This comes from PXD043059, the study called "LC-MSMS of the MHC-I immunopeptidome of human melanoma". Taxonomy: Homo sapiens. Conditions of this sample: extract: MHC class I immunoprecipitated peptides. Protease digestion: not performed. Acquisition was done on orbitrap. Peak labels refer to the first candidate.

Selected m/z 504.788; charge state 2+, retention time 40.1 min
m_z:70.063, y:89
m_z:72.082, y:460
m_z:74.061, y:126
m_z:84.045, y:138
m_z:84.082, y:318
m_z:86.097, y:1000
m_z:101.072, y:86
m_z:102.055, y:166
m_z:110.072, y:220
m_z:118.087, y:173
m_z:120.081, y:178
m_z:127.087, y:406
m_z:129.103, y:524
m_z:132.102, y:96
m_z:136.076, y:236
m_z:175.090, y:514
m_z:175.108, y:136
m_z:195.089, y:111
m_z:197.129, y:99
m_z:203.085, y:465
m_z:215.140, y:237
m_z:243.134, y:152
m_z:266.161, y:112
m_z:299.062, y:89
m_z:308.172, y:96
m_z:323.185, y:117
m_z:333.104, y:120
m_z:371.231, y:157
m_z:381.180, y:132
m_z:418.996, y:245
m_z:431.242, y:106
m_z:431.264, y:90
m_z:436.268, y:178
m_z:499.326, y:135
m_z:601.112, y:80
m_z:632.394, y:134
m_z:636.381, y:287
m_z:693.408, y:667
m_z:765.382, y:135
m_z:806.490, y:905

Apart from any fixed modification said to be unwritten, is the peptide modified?
No modifications to list.

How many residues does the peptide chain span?
10 residues.

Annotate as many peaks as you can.
* 118.087 = y1 +V
* 175.108 = y2 +G
* 371.231 = y4 +PV
* 499.326 = y5 +K
* 636.381 = y6 +H
* 693.408 = y7 +G
* 806.490 = y8 +L
* 203.085 = b2 +AM
* 175.090 = a2
* 195.089 = int GH
* 197.129 = int PV
* 266.161 = int HK
* 308.172 = int LGH
* 323.185 = int GHK
* 436.268 = int LGHK
* 72.082 = imm V
* 84.082 = imm K-NH3
* 86.097 = imm L/I
* 110.072 = imm H

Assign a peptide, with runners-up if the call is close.
AMLGHKPVGV, 0.99